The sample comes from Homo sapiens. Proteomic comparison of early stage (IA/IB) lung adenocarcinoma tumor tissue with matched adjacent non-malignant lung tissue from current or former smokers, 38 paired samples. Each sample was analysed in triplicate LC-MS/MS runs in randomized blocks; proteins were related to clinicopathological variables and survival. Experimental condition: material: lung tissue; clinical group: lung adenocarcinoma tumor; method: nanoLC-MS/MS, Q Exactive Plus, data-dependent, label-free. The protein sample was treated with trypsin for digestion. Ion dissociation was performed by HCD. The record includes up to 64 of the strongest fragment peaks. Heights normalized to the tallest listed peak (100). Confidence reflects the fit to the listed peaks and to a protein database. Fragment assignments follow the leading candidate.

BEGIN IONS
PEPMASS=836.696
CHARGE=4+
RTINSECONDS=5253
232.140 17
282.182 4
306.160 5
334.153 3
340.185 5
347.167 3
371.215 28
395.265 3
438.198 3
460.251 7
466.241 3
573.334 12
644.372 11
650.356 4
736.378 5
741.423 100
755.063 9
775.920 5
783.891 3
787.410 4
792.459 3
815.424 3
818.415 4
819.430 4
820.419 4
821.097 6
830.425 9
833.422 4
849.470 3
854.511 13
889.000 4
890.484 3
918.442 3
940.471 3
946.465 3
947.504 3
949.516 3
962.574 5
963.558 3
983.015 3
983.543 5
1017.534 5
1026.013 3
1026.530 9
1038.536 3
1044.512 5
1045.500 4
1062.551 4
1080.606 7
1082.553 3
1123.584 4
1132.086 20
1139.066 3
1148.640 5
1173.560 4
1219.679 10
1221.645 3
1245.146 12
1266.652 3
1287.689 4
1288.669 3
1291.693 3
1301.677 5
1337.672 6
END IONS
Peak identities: 232.140 [y2+ +GR], 347.167 [y3+ +D], 460.251 [y4+ +L], 573.334 [y5+ +L], 644.372 [y6+ +A], 741.423 [y7+ +P], 371.215 [y7++], 854.511 [y8+ +I], 983.543 [y9+ +E], 1080.606 [y10+ +P], 1291.693 [y12+ +PN], 1062.551 [y19++], 792.459 [b7+], 849.470 [b8+ +G], 962.574 [b9+ +L], 1148.640 [b10+ +W], 1219.679 [b11+ +A], 983.015 [b17++], 1026.530 [b18++ +S], 1132.086 [b20++ +PN], 755.063 [b20+++], 787.410 [b21+++ +P], 1245.146 [b22++ +E], 830.425 [b22+++], 1301.677 [b23++ +I], 395.265 [b4-H2O+], 1017.534 [b18-H2O++], 1123.584 [b20-NH3++], 282.182 [int(IPA)], 340.185 [int(PEI)], 438.198 [int(PNPE)]
What it could be:
- VLLSLEHGLWAPNLHFHSPNPEIPALLDGR via the M+1 peak: very likely
Protein: Fatty acid synthase (FASN, P49327); Protein's organism: Homo sapiens; Measured neutral mass: 3342.755 Da (M+1 peak); Order taken from the database: V1-H7, P12-H17, P19-N20, G29-R30